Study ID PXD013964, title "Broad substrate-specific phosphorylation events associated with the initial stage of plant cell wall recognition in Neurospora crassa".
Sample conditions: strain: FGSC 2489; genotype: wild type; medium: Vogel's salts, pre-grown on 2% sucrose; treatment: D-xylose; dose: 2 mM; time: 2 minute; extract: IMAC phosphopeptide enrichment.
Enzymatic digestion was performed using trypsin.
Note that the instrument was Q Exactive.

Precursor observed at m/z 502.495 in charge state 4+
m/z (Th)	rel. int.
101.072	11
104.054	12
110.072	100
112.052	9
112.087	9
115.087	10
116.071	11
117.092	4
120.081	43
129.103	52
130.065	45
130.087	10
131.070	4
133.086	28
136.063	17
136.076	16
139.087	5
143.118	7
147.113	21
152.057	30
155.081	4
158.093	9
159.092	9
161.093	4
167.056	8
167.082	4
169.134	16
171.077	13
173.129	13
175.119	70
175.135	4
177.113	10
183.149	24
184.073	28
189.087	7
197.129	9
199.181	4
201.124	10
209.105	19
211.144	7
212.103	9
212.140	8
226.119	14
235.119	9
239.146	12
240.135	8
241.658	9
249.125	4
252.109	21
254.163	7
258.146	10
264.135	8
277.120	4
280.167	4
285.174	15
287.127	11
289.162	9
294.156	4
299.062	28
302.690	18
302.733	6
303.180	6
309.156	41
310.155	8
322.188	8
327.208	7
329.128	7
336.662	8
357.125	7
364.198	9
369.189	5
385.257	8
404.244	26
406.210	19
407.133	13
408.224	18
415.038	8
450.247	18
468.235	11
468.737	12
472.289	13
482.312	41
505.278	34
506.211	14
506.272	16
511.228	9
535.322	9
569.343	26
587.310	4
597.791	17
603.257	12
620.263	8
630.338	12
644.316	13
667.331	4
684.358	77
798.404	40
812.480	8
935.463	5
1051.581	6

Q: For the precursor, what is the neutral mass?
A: Result 2005.951 Da; calc: (m/z − 1.00728) × 4.

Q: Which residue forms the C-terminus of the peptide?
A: R = arginine.

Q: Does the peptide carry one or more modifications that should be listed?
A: Yes. Modification entry: phosphorylation on T4.

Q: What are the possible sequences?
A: VPQT(+79.97)PPISTAHNPHFQR
Certainty: near certain
Other possibilities: -

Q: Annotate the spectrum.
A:
| m/z | ion |
|---|---|
| 110.072 | imm(H) |
| 684.358 | y5 |
| 175.119 | y1 |
| 120.081 | imm(F) |
| 798.404 | y6 |
| 505.278 | b5-H3PO4 |
| 408.224 | b4-H3PO4 |
| 450.247 | y3 |
| 597.791 | y10^2 |
| 169.134 | a2 |
| 506.211 | b4 |
| 407.133 | internal-PQT(+79.97) |
| 603.257 | b5 |
| 468.737 | y7^2 iso1 |
| 101.072 | imm(Q) |
| 468.235 | y7^2 |
| 112.087 | imm(R-NH3) |
| 158.093 | y1-NH3 |
| 197.129 | b2 |
| 303.180 | y2 |
| 935.463 | y7 |
| 587.310 | y4 |
| 294.156 | y4^2 |
| 667.331 | y5-NH3 |

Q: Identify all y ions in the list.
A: y1, y2, y3, y4, y5, y6, y7 and y10.